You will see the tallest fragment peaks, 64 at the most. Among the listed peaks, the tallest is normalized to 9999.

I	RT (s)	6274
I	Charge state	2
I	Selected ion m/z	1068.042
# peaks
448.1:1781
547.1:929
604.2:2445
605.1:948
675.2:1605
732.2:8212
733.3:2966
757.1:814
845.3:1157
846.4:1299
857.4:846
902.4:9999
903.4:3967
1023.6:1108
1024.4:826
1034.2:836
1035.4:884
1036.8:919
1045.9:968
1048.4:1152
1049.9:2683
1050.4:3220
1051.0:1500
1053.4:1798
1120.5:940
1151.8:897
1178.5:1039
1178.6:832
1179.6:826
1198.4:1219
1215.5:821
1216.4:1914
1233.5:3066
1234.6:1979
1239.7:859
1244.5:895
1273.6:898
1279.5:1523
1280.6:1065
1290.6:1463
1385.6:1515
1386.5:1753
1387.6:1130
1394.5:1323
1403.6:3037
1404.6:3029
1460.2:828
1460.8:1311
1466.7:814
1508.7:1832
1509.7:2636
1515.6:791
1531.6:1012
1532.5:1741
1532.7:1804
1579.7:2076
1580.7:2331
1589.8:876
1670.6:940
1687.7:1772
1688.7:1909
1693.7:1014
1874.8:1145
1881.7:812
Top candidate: EALEIANDTLYGLGAGVWSR (99%)
Molecular formula: C95H147N25O31 | Calculated monoisotopic mass: 2134.0695 Da | Matched intensity: 66% | Bond coverage: 12 of 19 | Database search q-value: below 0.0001 | Neutral mass: 2134.069 Da | Order taken from the database: E1-I5, L10-Y11, W18-R20
Annotated peaks: y(3) (448.1), y(4) (547.1), y(5) (604.2), y(5) isotope (605.1), y(6) (675.2), y(7) (732.2), y(7) isotope (733.3), y(8) (845.3), y(9) (902.4), y(9) isotope (903.4), y(10)-NH3 (1048.4), b(10)-NH3 (1053.4), y(11) (1178.5), b(11)-H2O (1215.5), b(11)-NH3 (1216.4), b(11) (1233.5), b(11) isotope (1234.6), y(12) (1279.5), y(12) isotope (1280.6), b(12) (1290.6), b(13)-H2O (1385.6), b(13)-NH3 (1386.5), b(13)-NH3 isotope (1387.6), y(13) (1394.5), b(13) (1403.6), b(13) isotope (1404.6), y(14) (1508.7), b(15) (1531.6), y(15) (1579.7), y(15) isotope (1580.7), b(17)-NH3 (1670.6), b(17) (1687.7), b(17) isotope (1688.7)

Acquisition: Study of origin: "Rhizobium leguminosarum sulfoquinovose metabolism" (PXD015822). Organism(s): Rhizobium cf. leguminosarum. Sample details: material: whole cell lysate; treatment: sulfoquinovose. Digestion was done with trypsin. MS2 spectra: CID, acquired on LTQ Orbitrap Elite. The fragment scans are low resolution (about ±0.5 m/z).